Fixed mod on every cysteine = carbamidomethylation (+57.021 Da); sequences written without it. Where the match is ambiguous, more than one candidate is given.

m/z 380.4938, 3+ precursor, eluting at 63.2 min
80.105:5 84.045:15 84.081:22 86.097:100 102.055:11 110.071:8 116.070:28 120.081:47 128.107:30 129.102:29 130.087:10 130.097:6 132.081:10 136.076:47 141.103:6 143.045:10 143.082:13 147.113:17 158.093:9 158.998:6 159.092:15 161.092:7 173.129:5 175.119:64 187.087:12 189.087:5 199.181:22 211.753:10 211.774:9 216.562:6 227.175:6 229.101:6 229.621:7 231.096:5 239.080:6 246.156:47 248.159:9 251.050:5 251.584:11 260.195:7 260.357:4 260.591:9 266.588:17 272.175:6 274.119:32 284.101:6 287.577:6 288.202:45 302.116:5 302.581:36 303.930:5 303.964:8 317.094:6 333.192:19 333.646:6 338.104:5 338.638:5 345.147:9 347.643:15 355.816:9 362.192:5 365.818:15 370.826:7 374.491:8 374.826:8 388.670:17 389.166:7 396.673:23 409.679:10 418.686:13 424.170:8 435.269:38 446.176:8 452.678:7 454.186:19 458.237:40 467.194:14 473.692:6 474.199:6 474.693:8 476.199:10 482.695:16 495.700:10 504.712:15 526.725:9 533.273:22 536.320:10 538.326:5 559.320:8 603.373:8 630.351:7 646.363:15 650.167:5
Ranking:
1. STDFDTFLR plus a calcium ion in place of two protons (+37.947 Da), site not determined: highly likely
Source protein: Titin (Ttn, A2ASS6)
Position in protein: 21533-21541
Organism: Mus musculus
Precursor neutral mass: 1138.460 Da
Fragment matches: 86.10 [immonium L/I] | 120.08 [immonium F] | 158.09 [y(1)-NH3] | 161.09 [a(2)] | 175.12 [y(1)] | 189.09 [b(2)] | 288.20 [y(2)] | 345.15 [y(5)^2] | 374.49 [p-H2O^3] | 374.83 [p-H2O^3+i] | 409.68 [y(6)-H2O^2] | 418.69 [y(6)^2] | 435.27 [y(3)] | 467.19 [y(7)-H2O^2] | 476.20 [y(7)^2] | 526.73 [y(8)^2] | 536.32 [y(4)]

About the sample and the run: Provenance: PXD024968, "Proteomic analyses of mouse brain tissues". Organism of origin: Mus musculus. The proteins underwent trypsin digestion. MS instrument: Q Exactive HF | fragmentation: HCD.